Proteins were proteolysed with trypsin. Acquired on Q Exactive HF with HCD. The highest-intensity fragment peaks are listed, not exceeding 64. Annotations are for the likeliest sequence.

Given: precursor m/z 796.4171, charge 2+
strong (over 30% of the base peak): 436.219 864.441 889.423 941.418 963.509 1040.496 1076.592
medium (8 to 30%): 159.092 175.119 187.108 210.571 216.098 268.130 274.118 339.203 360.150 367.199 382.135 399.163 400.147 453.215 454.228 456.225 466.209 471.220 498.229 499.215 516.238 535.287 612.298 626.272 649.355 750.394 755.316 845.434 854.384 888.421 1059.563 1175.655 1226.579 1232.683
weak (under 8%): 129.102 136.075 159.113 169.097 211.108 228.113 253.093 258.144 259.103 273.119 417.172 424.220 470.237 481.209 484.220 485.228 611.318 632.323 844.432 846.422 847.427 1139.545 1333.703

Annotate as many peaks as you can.
y1 175.119, y5 649.355, y6 750.394, y7 864.441, y8 963.509, y9 1076.592, y10 1175.655, y11 1232.683, b3 259.103, b4 360.150, b5 417.172, b6 516.238, y5-NH3 632.323, y7-H2O 846.422, y9-NH3 1059.563, b5-H2O 399.163, b5-NH3 400.147, b6-H2O 498.229, b6-NH3 499.215, b7-H2O 611.318, b7-NH3 612.298, internal-NT 216.098, internal-TGV 258.144, internal-GNT 273.119

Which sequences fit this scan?
* SGNTGVLVNTPVMFR	0.99